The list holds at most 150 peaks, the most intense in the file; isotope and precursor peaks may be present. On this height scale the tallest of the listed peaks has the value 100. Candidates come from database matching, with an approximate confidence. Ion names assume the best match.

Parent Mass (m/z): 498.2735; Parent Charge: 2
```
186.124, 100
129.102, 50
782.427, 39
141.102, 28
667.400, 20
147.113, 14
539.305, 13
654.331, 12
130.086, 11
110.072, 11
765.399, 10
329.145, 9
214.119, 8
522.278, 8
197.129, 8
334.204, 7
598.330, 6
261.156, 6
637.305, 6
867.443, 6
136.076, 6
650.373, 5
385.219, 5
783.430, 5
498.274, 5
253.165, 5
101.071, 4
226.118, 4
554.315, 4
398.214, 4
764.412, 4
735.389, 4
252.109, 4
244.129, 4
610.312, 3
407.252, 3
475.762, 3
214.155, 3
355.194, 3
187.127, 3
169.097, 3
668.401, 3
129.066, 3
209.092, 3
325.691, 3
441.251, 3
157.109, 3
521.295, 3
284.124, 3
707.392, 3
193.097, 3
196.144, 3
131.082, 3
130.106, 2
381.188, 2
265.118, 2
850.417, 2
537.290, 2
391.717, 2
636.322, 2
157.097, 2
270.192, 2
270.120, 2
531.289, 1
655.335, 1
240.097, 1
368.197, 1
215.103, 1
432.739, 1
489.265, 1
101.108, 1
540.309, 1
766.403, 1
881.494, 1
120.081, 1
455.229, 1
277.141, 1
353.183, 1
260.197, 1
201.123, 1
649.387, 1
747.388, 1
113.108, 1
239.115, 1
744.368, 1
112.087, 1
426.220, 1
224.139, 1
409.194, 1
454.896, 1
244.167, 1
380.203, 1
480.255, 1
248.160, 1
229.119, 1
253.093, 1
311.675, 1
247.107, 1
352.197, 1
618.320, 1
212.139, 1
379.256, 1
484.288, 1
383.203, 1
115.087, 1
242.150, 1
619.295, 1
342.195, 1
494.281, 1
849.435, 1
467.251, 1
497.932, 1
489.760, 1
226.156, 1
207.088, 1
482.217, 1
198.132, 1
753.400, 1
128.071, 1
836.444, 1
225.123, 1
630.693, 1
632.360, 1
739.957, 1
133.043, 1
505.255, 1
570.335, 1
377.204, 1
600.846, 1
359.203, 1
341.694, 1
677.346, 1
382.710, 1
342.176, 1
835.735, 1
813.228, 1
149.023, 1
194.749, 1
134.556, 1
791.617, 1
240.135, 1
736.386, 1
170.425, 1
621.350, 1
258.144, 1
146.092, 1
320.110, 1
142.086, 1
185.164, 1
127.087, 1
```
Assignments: {"147.113": "y1 +K", "261.156": "y2 +N", "398.214": "y3 +H", "554.315": "y4 +R", "667.400": "y5 +I", "334.204": "y5++", "782.427": "y6 +D", "391.717": "y6++", "881.494": "y7 +V", "441.251": "y7++", "214.119": "b2 +[+57.0215]-GV", "329.145": "b3 +D", "598.330": "b5 +IR", "735.389": "b6 +H", "368.197": "b6++", "849.435": "b7 +N", "129.102": "y1-H2O", "130.086": "y1-NH3", "244.129": "y2-NH3", "380.203": "y3-H2O", "381.188": "y3-NH3", "537.290": "y4-NH3", "650.373": "y5-NH3", "325.691": "y5-NH3++", "764.412": "y6-H2O", "765.399": "y6-NH3", "382.710": "y6-H2O++", "383.203": "y6-NH3++", "432.739": "y7-NH3++", "186.124": "a2", "570.335": "a5", "707.392": "a6", "489.265": "p-H2O++", "489.760": "p-NH3++", "498.274": "p++", "201.123": "internal-DI-CO", "215.103": "internal-VD", "229.119": "internal-DI", "252.109": "internal-HN", "270.192": "internal-IR", "385.219": "internal-DIR", "407.252": "internal-IRH", "484.288": "internal-VDIR", "521.295": "internal-IRHN", "522.278": "internal-DIRH", "101.108": "imm K", "110.072": "imm H", "112.087": "imm R-NH3", "130.106": "y1-H2O isotope", "187.127": "a2 isotope", "668.401": "y5 isotope", "736.386": "b6 isotope", "766.403": "y6-NH3 isotope", "783.430": "y6 isotope"}
Candidates, best first:
#1 [+57.0215]-GVDIRHNK	85%
Mods: carbamidomethylation on the N-terminus; Theoretical neutral mass: 994.5308 Da; Precursor mass error: +1.6 ppm; Bonds covered: 7 of 7; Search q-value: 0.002; Order taken from the database: none

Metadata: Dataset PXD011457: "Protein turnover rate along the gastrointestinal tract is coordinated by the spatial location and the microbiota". Taxon: Mus musculus. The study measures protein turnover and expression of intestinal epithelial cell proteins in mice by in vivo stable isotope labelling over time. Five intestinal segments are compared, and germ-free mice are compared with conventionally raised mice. Experimental condition: fraction: SAX fraction pH 11. The proteins underwent trypsin digestion. Peptides were fragmented with HCD.